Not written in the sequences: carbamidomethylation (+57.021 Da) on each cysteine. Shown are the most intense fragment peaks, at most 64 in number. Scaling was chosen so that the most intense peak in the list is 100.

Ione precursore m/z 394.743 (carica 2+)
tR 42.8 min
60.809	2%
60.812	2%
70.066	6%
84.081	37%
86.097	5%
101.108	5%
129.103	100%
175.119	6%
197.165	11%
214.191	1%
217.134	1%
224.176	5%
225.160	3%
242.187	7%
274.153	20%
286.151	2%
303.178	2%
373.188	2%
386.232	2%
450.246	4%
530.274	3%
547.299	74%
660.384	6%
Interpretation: KIAAMVR 0.90
Modifications: none
Calculated monoisotopic mass: 787.4738 Da
Cleavages seen: 3 of 6
From protein: Dynein axonemal heavy chain 11 (Dnah11, E9Q7N9)
Precursor neutral mass: 787.471 Da
Order not shown by the fragments: A3-V6
Identified fragments: 84.081 = immonium K-NH3; 86.097 = immonium L/I; 101.108 = a1; 175.119 = y1; 214.191 = a2; 224.176 = b2-H2O; 225.160 = b2-NH3; 242.187 = b2; 274.153 = y5(2+); 373.188 = internal AAMV; 386.232 = precursor-NH3(2+); 530.274 = y5-NH3; 547.299 = y5; 660.384 = y6

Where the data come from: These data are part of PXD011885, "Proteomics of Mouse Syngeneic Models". The sample is from Mus musculus. The sample: strain: MC38; tumor type: colorectal cancer; extract: membrane-enriched fraction. Proteolysis was carried out with trypsin. Spectra were acquired by HCD fragmentation; the instrument was Q Exactive.